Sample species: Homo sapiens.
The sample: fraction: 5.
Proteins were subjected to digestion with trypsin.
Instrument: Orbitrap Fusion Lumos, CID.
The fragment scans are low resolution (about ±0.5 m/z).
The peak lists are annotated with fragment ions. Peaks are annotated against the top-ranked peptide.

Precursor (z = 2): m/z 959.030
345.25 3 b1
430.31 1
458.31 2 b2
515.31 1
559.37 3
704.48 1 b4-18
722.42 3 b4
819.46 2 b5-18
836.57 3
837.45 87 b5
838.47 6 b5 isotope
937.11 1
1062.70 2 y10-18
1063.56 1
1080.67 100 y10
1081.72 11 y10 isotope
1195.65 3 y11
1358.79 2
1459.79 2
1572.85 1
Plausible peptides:
#1 (+229.16)-DLTYDPPTLLELAAR (99%)
Chemical formula: C84[13C]4H142N19[15N]O27
Explained intensity: 93%
Bonds covered: 4 of 14
Species: Homo sapiens
Residues the ladder does not order: T3-Y4, P6-R15